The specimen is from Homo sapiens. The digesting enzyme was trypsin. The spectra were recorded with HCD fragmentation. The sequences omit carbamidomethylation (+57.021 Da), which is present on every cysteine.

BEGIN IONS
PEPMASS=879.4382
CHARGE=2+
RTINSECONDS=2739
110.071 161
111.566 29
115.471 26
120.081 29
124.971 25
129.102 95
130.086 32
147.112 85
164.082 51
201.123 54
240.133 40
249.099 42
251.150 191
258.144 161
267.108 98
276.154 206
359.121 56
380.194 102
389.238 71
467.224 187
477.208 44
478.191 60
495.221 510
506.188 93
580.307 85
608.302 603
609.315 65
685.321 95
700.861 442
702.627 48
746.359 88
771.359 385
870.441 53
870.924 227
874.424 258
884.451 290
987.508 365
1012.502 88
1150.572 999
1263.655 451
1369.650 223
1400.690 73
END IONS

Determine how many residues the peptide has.
14 residues.

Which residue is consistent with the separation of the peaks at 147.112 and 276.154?
Delta = 129.042; match: glutamate (E) (residue mass 129.043).

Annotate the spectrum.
{"immonium H": 110.071, "y1-H2O": 129.102, "y1-NH3": 130.086, "y1": 147.112, "a2": 201.123, "internal EH-H2O": 249.099, "internal HL": 251.150, "y2-H2O": 258.144, "internal EH": 267.108, "y2": 276.154, "internal LEH": 380.194, "y3": 389.238, "a4": 467.224, "b4-H2O": 477.208, "b4-NH3": 478.191, "b4": 495.221, "a5": 580.307, "b5": 608.302, "b11++": 685.321, "y11++": 700.861, "y6": 746.359, "b6": 771.359, "precursor-NH3++": 870.924, "y7": 874.424, "b7": 884.451, "y8": 987.508, "b8": 1012.502, "y9": 1150.572, "y10": 1263.655}

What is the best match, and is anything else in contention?
N[Deamidated]LEHLYLQNNEIEK
ID confidence: confident

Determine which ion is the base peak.
The ion y9 accounts for m/z 1150.572: the last 9 residues (YLQNNEIEK), charge 1+.

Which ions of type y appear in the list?
y1, y2, y3, y6, y7, y8, y9, y10 and y11.

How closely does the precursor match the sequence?
The error is -0.8 ppm relative to the theoretical m/z of 879.4389.